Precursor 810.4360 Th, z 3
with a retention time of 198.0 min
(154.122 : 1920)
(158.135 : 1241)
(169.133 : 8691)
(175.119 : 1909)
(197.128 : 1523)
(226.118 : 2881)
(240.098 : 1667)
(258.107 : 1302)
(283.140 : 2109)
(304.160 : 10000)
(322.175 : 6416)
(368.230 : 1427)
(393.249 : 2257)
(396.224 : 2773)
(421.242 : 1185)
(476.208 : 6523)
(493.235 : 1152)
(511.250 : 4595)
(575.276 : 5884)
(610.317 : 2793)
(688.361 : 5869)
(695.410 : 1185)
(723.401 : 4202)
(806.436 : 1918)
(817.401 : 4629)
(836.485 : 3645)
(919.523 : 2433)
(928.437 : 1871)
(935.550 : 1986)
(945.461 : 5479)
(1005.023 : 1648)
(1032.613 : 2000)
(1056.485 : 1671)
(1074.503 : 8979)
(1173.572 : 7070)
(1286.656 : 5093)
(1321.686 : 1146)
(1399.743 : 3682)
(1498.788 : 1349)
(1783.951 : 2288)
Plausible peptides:
  [-17.0265]-QIPVPQGIDVLLVEQEIVGDER (confident)
Modified residues: cyclisation to pyroglutamate on the N-terminus
Elemental formula: C108H177N27O36
Calculated mass: 2428.2850 Da
Mass error: +0.5 ppm
Matched intensity: 75%
Bonds covered: 14 of 21
Order taken from the database: Q1-P3, P5-Q6, G7-V10, G19-D20
Identified fragments:
mz,ion
304.160,y2
1074.503,y9
1173.572,y10
476.208,y4
322.175,b3
575.276,y5
688.361,y6
945.461,y8
1286.656,y11
817.401,y7
511.250,internal PQGID
1399.743,y12
226.118,internal PQ
610.317,internal PQGIDV
396.224,internal PQGI
1783.951,y16
393.249,a4
283.140,internal PQG
175.119,y1
928.437,y8-NH3
1056.485,y9-H2O
240.098,internal EQ-H2O
1005.023,y18++
197.128,a2
258.107,internal EQ
421.242,b4

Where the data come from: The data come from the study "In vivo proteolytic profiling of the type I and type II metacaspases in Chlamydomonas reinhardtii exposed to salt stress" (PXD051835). Sample organism: Chlamydomonas reinhardtii. The study maps in vivo protease substrates of the two metacaspases (type I and type II) of the green alga Chlamydomonas reinhardtii under standard conditions and salt stress. Wild type and each metacaspase mutant were differentially labelled at protein N-termini, mixed 1:1, and N-terminal peptides enriched, giving four mixed samples (two mutants by two conditions). Digestion of the proteins employed trypsin. Instrument = Q Exactive HF.